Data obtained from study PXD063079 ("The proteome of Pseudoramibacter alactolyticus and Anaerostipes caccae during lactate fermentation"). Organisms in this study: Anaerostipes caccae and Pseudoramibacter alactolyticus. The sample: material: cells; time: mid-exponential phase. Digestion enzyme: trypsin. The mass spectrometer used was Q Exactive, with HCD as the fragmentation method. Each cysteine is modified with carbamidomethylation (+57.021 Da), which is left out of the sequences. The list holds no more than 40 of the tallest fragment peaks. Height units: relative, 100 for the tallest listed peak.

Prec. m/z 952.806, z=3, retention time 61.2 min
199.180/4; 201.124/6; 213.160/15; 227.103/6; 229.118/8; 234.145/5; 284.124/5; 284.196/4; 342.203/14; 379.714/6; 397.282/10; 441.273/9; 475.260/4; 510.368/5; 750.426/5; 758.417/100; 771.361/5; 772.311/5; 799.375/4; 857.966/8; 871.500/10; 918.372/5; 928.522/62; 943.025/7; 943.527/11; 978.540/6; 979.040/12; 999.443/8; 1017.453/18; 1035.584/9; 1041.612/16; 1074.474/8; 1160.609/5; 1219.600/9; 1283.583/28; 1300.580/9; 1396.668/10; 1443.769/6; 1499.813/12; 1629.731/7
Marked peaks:
475.260 y4
758.417 y7 +PSV
379.714 y7²⁺
871.500 y8 +I
928.522 y9 +G
1041.612 y10 +L
1443.769 y13 +SEW
918.372 b9
1017.453 b10 +V
1074.474 b11 +G
1300.580 b13 +PE
1629.731 b16 +ISE
772.311 b8-H2O
999.443 b10-H2O
201.124 internal IS
227.103 internal PE
284.124 internal GPE
284.196 internal LGI
Proposed sequence: QTTDGDTAQVGPEISEWLGIPSVSNVR [fairly confident]
Elemental formula: C122H194N34O45
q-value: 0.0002
Source protein: Electron transfer flavoprotein small subunit (ANACAC_01351, B0MCQ9)
Location: 143-169
Species: Anaerostipes caccae
Measured neutral mass: 2855.396 Da
Residues whose order the peaks leave open: Q1-Q9, P12-E13, S15-E16, P21-V23, S24-R27